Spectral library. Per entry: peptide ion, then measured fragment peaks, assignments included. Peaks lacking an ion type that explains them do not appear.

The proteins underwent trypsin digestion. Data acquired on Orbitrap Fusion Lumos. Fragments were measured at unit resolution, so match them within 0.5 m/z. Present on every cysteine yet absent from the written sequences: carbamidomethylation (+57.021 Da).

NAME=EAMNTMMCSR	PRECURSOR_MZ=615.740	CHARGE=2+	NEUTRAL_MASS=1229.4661
m/z I assignment
104.1 28 imm(M)
173.1 44 a2
175.2 34 y1
183.1 23 b2-H2O
201.1 34 b2
262.2 28 y2
314.2 15 b3-H2O
422.2 51 y3
428.2 12 b4-H2O
529.1 26 b5-H2O
553.2 99 y4
606.7 12 prec-H2O²⁺
684.3 100 y5
785.2 80 y6
881.3 27 y7-H2O
899.3 78 y7
END
Posterior probability: 0.99

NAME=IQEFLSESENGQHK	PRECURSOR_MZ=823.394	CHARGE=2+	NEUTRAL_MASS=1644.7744
m/z I assignment
110.1 16 imm(H)
120.1 16 imm(F)
225.2 34 b2-NH3
242.2 100 b2
266.2 30 y2-H2O
284.2 51 y2
371.2 87 b3
372.0 13 b3 iso1
469.2 23 y4
490.2 11 a4
518.3 17 b4
566.3 30 y5-NH3
583.2 16 y5
693.9 16 y12-H2O²⁺
782.3 15 y7-NH3
799.3 34 y7
928.4 10 y8
END
Posterior probability: 0.99

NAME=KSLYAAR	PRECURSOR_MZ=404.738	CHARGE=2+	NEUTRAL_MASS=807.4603
m/z I assignment
136.1 8 imm(Y)
158.1 3 y1-NH3
175.1 18 y1
198.2 2 b2-H2O
199.2 5 b2-NH3
229.2 4 y2-NH3
300.2 5 y3-NH3
317.2 8 y3
480.2 29 y4
593.3 34 y5
662.3 12 y6-H2O
663.2 4 y6-H2O iso1
680.4 100 y6
END
Posterior probability: 0.99

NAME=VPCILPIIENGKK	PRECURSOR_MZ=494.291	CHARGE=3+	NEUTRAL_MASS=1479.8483
m/z I assignment
129.1 24 y1-H2O
147.1 11 y1
197.2 10 b2
332.2 11 y3
344.9 10 y6²⁺
357.2 16 b3
446.2 36 y4
449.7 14 y8²⁺
470.2 34 b4
555.3 16 a5
557.3 21 y5-H2O
575.3 81 y5
576.1 10 y5 iso1
583.3 84 b5
680.4 12 b6
688.4 100 y6
793.5 20 b7
801.4 16 y7
898.5 34 y8
END
Posterior probability: 0.99

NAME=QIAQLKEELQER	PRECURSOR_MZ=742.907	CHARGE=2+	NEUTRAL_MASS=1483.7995
m/z I assignment
157.1 10 y1-H2O
175.1 16 y1
214.2 60 a2
224.2 13 b2-H2O
242.1 26 b2
295.2 6 b3-H2O
296.2 16 b3-NH3
304.2 6 y2
313.2 34 b3
423.2 15 b4-H2O
424.2 23 b4-NH3
441.2 7 b4
466.3 5 y7²⁺
537.3 8 b5-NH3
545.3 20 y4
622.3 18 y10²⁺
674.2 28 y5
734.1 100 prec-H2O²⁺
803.4 78 y6
931.4 55 y7
1243.6 9 y10
END
Posterior probability: 0.99

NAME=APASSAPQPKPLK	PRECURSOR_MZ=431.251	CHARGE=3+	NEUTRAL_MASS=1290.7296
m/z I assignment
129.1 41 y1-H2O
141.1 59 a2
147.1 68 y1
169.1 35 b2
260.3 26 y2
299.1 12 a4
309.1 11 b4-H2O
339.2 13 y3-H2O
357.2 76 y3
404.4 40 y7²⁺ or b9²⁺
414.2 45 b5
485.2 21 b6
582.3 100 b7 or y5
693.4 21 y6-NH3 or b8-NH3
807.5 56 y7
END
Posterior probability: 0.99